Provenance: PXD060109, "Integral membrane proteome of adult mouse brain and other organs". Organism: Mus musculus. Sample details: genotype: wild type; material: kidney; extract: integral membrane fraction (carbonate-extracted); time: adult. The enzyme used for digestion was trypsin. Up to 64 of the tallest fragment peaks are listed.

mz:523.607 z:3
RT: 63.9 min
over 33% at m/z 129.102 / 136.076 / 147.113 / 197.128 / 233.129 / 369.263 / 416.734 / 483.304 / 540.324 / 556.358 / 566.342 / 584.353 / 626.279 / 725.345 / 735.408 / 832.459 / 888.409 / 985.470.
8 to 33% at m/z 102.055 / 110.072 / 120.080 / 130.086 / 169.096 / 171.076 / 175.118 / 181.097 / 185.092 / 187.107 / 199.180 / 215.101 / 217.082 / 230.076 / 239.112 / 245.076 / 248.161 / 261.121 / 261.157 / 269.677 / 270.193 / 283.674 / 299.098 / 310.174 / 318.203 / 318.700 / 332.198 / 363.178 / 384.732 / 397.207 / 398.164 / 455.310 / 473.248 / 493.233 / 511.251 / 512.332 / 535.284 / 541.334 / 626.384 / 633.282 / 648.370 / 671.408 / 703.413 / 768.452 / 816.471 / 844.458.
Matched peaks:
  147.113 y1
  310.174 y2
  397.207 y3
  511.251 y4
  626.279 y5
  725.345 y6
  363.178 y6++
  888.409 y7
  985.470 y8
  493.233 y8++
  270.193 b2
  369.263 b3
  483.304 b4
  584.353 b5
  844.458 b7
  129.102 y1-H2O
  130.086 y1-NH3
  566.342 b5-H2O
  283.674 b5-H2O++
  332.198 b6-H2O++
  455.310 a4
  556.358 a5
  816.471 a7
  187.107 internal-VD-CO
  215.101 internal-VD
  230.076 internal-DN
  233.129 internal-PY-CO
  261.121 internal-PY
  136.076 Y immonium
Assignment: RLVNTPYVDNSYK - confident, 99%
Modifications: none | Monoisotopic mass: 1567.7995 Da | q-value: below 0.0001 | From protein: Serine beta-lactamase-like protein LACTB, mitochondrial (Lactb, Q9EP89) | Location: 386-398 | Observed mass: 1567.799 Da | Residues whose order the peaks leave open: R1-L2